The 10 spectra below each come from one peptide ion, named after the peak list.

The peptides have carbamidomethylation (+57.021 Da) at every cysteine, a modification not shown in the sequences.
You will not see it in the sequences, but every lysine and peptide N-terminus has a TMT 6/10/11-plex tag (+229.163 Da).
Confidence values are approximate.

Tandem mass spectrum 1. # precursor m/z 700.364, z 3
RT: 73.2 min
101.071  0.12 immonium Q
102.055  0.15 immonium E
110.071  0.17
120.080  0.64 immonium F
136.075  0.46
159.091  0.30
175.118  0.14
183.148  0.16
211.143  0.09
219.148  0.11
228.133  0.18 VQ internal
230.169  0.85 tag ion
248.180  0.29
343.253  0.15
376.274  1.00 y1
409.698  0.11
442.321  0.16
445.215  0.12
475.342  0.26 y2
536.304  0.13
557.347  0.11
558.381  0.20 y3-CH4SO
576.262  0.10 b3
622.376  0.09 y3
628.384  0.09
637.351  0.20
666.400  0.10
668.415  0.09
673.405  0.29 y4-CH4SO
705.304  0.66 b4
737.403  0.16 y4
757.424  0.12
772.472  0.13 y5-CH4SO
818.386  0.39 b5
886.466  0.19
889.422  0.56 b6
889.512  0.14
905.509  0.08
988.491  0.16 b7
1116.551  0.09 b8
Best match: CGEEIAVQFVDM(ox)VK
Chance of being right: 0.99
Share of listed intensity explained: 63%
Bonds covered: 10 of 13
Order not shown by the fragments: C1-E3, F9-V10

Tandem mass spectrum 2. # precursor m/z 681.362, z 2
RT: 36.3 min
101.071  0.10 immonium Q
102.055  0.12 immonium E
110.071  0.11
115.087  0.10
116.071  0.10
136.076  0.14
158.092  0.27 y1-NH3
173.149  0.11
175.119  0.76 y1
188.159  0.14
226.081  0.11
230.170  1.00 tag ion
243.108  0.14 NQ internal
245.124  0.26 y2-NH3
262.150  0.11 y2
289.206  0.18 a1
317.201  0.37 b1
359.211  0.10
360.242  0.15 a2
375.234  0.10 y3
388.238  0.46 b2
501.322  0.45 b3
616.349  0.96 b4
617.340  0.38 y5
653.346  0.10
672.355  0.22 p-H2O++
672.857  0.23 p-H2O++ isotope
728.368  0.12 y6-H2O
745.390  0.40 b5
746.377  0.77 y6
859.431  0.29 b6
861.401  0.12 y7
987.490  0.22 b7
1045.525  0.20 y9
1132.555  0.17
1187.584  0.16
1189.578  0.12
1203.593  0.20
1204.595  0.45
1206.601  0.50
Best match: SAIDENQLSR
Chance of being right: 0.99
Share of listed intensity explained: 76%
Bonds covered: 9 of 9
Order not shown by the fragments: none

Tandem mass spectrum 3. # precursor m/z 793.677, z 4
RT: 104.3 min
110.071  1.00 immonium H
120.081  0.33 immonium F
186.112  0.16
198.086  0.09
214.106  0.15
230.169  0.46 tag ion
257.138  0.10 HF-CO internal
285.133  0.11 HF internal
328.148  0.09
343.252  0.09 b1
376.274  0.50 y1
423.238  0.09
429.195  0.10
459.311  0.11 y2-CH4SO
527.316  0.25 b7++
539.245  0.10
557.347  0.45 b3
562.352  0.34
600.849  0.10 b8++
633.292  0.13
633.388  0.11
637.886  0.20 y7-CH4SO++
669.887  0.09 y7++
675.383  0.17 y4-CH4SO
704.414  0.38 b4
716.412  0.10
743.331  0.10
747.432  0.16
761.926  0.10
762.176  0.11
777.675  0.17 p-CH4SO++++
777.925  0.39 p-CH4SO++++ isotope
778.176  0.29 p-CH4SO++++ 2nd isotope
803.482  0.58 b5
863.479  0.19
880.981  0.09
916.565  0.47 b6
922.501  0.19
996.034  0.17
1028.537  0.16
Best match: LVDFVIHFM(ox)EEIDKEISEM(ox)K
Chance of being right: 0.90
Share of listed intensity explained: 70%
Bonds covered: 9 of 19
Order not shown by the fragments: V2-D3, M9-D13, K14-M19

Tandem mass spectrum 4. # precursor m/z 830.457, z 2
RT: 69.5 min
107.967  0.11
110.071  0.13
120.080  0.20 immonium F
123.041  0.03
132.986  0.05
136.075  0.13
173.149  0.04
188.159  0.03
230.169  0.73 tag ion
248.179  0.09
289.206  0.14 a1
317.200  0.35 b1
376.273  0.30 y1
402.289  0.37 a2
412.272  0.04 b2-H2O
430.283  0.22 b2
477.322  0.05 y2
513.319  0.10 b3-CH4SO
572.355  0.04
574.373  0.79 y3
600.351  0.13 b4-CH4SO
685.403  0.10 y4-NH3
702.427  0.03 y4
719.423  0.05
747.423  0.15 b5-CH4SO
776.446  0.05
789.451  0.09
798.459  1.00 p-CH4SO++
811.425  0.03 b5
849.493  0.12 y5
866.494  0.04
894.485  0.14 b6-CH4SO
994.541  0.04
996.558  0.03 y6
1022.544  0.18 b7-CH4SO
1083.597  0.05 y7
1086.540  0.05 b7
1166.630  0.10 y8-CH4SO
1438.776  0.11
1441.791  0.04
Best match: SIM(ox)SFFQPTK
Chance of being right: 0.99
Share of listed intensity explained: 83%
Bonds covered: 9 of 9
Order not shown by the fragments: none

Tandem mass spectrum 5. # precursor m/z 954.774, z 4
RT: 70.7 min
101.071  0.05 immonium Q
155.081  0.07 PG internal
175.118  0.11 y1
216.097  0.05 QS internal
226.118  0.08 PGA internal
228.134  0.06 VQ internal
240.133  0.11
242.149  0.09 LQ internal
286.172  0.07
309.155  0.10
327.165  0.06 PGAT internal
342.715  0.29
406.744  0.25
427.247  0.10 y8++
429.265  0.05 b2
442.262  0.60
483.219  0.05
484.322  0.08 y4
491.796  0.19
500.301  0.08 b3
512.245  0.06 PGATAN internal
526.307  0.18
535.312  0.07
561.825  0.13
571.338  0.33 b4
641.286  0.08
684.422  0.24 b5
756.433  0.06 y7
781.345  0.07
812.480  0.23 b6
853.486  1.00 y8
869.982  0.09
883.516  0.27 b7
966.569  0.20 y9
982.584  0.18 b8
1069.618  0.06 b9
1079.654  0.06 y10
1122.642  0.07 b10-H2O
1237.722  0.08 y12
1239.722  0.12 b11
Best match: AQAALQAVSAVQSGNLSLPGATANEGTLLPGQSPVLR
Chance of being right: 0.90
Share of listed intensity explained: 63%
Bonds covered: 16 of 36
Order not shown by the fragments: A1-Q2, A10-V11, Q12-E25, G26-T27, G31-S33, P34-L36

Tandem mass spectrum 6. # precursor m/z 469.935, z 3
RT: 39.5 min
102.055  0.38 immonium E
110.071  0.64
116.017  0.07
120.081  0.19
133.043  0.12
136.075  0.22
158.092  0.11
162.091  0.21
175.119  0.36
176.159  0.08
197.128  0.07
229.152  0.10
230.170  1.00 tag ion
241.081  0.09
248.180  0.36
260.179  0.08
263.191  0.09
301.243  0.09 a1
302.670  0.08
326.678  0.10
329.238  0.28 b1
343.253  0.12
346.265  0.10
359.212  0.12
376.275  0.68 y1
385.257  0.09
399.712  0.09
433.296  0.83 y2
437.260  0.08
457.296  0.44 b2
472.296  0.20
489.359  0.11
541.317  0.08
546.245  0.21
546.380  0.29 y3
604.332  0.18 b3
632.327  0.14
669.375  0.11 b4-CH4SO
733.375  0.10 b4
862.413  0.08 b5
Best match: VQM(ox)EELGK
Chance of being right: 0.99
Share of listed intensity explained: 51%
Bonds covered: 7 of 7
Order not shown by the fragments: none

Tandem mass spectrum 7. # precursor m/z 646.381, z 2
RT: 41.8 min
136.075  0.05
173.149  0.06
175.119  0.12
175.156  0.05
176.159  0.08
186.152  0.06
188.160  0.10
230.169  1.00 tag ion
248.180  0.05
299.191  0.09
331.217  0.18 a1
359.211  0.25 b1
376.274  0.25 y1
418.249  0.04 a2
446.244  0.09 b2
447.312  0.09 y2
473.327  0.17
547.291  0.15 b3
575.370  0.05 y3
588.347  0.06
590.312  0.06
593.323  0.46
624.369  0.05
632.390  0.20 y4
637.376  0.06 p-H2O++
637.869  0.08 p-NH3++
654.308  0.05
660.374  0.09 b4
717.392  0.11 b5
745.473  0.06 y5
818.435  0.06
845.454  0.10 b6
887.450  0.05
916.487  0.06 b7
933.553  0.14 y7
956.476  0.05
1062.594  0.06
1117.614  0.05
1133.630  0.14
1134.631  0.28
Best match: ESTLGQAK
Chance of being right: 0.99
Share of listed intensity explained: 58%
Bonds covered: 7 of 7
Order not shown by the fragments: none

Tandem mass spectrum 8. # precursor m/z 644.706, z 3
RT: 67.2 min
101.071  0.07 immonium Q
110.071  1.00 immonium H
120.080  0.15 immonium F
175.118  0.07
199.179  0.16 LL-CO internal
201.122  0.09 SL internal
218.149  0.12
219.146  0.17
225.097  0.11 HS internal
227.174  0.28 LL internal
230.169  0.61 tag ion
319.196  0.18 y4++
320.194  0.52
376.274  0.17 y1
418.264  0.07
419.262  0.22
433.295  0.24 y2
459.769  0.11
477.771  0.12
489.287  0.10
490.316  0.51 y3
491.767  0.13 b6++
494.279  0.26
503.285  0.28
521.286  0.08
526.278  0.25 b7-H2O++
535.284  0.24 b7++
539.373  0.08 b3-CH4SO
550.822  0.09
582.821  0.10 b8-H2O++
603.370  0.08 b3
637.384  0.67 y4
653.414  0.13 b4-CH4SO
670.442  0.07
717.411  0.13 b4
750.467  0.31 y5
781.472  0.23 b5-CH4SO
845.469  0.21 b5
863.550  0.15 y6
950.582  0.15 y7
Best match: M(ox)LLNQHSLLFGGK
Chance of being right: 0.99
Share of listed intensity explained: 74%
Bonds covered: 10 of 12
Order not shown by the fragments: M1-L3

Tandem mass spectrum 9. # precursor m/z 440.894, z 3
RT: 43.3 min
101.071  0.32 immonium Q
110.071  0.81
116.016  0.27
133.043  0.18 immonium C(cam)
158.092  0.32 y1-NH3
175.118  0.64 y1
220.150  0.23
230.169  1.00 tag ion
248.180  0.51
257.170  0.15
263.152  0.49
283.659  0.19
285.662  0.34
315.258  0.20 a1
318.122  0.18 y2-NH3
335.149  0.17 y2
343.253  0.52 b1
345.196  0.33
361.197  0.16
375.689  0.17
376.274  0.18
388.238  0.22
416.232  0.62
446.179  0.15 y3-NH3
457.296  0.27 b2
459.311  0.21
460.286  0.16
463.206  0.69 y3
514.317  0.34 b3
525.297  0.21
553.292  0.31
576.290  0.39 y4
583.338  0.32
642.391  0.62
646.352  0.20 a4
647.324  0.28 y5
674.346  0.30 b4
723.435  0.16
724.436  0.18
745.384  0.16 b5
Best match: INGCAIQCR
Chance of being right: 0.99
Share of listed intensity explained: 48%
Bonds covered: 8 of 8
Order not shown by the fragments: none

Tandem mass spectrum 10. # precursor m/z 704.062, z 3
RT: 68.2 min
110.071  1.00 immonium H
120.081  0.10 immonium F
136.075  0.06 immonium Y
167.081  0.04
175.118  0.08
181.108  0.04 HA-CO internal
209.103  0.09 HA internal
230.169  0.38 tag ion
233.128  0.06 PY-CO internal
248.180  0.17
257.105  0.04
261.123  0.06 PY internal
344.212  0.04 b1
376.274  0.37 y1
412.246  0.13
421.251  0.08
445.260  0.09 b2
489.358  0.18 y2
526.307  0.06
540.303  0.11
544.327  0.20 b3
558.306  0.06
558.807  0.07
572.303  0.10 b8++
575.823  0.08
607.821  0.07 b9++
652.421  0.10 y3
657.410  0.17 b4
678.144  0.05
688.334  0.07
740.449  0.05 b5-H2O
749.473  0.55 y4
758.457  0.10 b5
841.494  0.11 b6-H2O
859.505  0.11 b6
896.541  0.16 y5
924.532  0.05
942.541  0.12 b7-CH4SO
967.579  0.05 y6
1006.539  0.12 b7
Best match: NTVLTTM(ox)HAFPYIK
Chance of being right: 0.99
Share of listed intensity explained: 80%
Bonds covered: 13 of 13
Order not shown by the fragments: none

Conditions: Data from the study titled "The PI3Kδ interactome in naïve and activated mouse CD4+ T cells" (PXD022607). Organism: Mus musculus. Recorded for this sample: material: CD4+ T cell blasts; extract: streptavidin affinity purification; mixed: p110δ-AviTag vs control pull-down, unstimulated vs TCR-stimulated. Cleaved with trypsin. Spectra were acquired by HCD fragmentation; the instrument was Q Exactive Plus.